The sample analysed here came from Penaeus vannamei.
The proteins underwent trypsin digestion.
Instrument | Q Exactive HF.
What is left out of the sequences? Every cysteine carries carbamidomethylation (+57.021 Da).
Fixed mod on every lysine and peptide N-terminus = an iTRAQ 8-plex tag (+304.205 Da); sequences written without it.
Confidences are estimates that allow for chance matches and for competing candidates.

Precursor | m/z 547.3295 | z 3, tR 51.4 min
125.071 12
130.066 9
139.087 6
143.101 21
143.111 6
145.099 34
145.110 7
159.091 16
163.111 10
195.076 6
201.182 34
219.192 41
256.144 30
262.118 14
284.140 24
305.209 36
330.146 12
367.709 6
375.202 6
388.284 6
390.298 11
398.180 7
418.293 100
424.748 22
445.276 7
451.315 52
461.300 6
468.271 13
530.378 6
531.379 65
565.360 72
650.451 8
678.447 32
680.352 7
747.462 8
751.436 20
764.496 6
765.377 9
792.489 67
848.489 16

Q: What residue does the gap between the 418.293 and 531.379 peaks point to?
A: The gap amounts to 113.086; the matching residue is leucine or isoleucine (L/I) at residue mass 113.084.

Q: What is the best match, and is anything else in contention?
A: {"ILFNPWNK": "very strong"}

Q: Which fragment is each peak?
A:
451.315 y1
565.360 y2
751.436 y3
848.489 y4
424.748 y4²⁺
418.293 b1
531.379 b2
678.447 b3
792.489 b4
367.709 y3-NH3²⁺
390.298 a1
650.451 a3
764.496 a4
256.144 internal PW-CO
262.118 internal FN
284.140 internal PW
375.202 internal LFN
398.180 internal NPW
159.091 imm(W)
305.209 whole tag

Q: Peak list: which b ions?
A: b1, b2, b3 and b4.